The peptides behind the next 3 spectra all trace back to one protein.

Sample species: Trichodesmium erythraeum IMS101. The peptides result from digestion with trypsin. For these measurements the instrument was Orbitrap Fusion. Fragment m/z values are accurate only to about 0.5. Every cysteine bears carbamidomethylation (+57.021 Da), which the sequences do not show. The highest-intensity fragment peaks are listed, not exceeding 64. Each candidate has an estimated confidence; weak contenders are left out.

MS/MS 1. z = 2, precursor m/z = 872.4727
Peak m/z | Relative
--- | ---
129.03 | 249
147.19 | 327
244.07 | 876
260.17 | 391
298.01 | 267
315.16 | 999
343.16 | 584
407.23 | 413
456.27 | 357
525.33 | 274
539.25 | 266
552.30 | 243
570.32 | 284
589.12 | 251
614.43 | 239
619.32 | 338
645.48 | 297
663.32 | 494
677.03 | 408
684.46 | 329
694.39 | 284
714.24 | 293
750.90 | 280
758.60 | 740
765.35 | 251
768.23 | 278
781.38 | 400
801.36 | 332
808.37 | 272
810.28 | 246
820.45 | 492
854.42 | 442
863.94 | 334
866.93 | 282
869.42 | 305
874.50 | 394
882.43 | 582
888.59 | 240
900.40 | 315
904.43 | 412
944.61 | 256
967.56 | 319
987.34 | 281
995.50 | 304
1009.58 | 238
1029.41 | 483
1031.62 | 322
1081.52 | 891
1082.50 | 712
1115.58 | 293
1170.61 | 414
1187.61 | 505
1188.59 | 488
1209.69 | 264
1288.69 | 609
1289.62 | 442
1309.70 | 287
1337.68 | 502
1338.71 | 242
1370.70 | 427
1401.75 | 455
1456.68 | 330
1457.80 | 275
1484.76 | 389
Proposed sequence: GADVLTGVRPDQQFIK (99%)
Matched peaks: 129.03 b(2)+; 147.19 y(1)+; 244.07 b(3)+; 260.17 y(2)+; 315.16 a(4)+; 343.16 b(4)+; 407.23 y(3)+; 456.27 b(5)+; 539.25 b(6)-H2O+; 614.43 b(7)+; 663.32 y(5)+; 750.90 y(13)++; 808.37 y(14)++; 869.42 b(9)+; 1031.62 y(8)+; 1081.52 b(11)+; 1082.50 b(11)+ iso1; 1187.61 y(10)+; 1209.69 b(12)+; 1288.69 y(11)+; 1289.62 y(11)+ iso1; 1309.70 a(13)+; 1337.68 b(13)+; 1338.71 b(13)+ iso1; 1401.75 y(12)+; 1484.76 b(14)+

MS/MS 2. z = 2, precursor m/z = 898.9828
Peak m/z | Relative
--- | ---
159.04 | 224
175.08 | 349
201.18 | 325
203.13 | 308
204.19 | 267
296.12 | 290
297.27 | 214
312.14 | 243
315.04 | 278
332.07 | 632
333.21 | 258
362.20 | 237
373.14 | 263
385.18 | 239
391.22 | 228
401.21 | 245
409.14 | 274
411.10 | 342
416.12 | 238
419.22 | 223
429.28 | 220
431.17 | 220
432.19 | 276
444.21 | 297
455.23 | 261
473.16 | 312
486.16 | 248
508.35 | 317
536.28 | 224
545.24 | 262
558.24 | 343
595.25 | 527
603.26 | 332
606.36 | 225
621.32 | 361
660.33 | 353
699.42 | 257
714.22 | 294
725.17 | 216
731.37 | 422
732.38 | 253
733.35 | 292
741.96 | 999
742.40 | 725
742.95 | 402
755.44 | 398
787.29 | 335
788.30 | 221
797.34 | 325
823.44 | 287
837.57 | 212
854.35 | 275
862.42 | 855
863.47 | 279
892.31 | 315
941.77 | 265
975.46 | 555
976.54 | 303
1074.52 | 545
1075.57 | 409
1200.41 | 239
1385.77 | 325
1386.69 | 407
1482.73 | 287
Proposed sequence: ADQPPTIVLMAGLQGTGK (99%)
Matched peaks: 159.04 a(2)+; 315.04 b(3)+; 362.20 y(4)+; 432.19 y(9)++; 473.16 y(5)-NH3+; 603.26 y(6)+; 660.33 y(7)+; 731.37 y(8)+; 732.38 y(8)+ iso1; 741.96 y(15)++; 862.42 y(9)+; 975.46 y(10)+; 976.54 y(10)+ iso1; 1074.52 y(11)+; 1075.57 y(11)+ iso1; 1385.77 y(14)+; 1482.73 y(15)+

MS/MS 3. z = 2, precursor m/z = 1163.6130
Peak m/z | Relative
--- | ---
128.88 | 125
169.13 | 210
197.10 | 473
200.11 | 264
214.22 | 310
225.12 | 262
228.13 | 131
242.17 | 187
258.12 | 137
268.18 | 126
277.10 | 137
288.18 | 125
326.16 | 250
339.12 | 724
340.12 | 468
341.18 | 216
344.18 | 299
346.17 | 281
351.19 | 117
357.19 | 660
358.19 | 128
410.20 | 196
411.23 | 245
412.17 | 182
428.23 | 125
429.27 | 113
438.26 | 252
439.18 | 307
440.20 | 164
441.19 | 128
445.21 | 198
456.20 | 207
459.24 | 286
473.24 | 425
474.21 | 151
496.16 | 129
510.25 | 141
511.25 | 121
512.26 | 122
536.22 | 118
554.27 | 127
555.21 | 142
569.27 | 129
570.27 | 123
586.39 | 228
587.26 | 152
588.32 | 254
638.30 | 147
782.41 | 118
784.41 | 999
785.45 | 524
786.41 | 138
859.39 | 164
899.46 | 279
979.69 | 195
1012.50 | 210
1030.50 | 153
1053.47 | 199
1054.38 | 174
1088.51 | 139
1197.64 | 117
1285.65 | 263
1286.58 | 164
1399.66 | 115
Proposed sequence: QIDVPVFELGTDIDPVEIAQK (99%)
Matched peaks: 214.22 a(2)+; 225.12 b(2)-NH3+; 242.17 b(2)+; 258.12 y(2)-NH3+; 339.12 b(3)-H2O+; 346.17 y(3)+; 357.19 b(3)+; 358.19 b(3)+ iso1; 428.23 a(4)+; 438.26 b(4)-H2O+; 439.18 b(4)-NH3+; 456.20 b(4)+; 459.24 y(4)+; 536.22 b(5)-NH3+; 588.32 y(5)+; 782.41 b(7)-NH3+; 784.41 y(7)+; 785.45 y(7)+ iso1; 899.46 y(8)+; 1012.50 y(9)+; 1285.65 y(12)+; 1286.58 y(12)+ iso1; 1399.66 a(13)+

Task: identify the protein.
Signal recognition particle protein (ffh, Q111T7).

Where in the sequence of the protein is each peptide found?
GADVLTGVRPDQQFIK (61-76), ADQPPTIVLMAGLQGTGK (96-113), QIDVPVFELGTDIDPVEIAQK (153-173).

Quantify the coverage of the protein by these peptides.
Out of 483 residues, 55; that is 11%.